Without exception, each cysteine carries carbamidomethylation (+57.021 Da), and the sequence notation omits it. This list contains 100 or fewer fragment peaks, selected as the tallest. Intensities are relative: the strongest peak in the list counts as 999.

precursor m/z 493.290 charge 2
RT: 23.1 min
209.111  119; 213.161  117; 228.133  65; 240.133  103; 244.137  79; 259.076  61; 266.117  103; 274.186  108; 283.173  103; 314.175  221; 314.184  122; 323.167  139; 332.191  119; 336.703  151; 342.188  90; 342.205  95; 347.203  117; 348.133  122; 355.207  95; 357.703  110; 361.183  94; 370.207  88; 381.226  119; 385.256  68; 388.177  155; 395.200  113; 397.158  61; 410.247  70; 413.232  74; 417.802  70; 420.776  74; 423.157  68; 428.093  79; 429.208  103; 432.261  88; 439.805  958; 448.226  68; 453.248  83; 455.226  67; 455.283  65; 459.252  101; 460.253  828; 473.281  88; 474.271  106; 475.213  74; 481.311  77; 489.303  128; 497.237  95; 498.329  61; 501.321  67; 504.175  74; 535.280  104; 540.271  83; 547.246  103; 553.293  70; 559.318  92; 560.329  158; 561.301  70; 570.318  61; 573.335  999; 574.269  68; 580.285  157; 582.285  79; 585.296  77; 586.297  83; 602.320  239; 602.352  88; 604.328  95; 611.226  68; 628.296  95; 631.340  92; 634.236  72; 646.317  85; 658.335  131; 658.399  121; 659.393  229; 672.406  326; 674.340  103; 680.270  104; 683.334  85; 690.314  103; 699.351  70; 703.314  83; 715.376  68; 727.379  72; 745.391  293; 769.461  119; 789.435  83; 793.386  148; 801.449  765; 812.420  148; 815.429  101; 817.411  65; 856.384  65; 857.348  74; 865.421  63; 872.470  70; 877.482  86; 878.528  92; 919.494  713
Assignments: {"332.191": "y(3) +QGK", "460.253": "y(5) +GA", "573.335": "y(6) +L", "672.406": "y(7) +V", "336.703": "y(7)++", "801.449": "y(8) +E", "314.175": "b(3) +AIE", "413.232": "b(4) +V", "314.184": "y(3)-H2O", "342.205": "internal-IEV", "370.207": "internal-LGAQ", "455.283": "internal-IEVL"}
Proposed sequence: AIEVLGAQGK
Confidence: 0.98
Other possibilities: none found
PTMs: none; Elemental formula: C43H76N12O14; Monoisotopic mass: 984.5604 Da; Matched intensity: 28%; Source protein: Urease operon 23 kDa accessory protein (BruAb1_0348, Q57F36)

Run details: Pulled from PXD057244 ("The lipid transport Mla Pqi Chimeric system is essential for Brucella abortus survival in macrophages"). Sample species: Brucella abortus. Sample details: material: cell lysate; extract: Strep-tag affinity pull-down of MpcA (MagStrep XT beads). Cleavage enzyme: trypsin. Acquisition instrument: timsTOF Pro.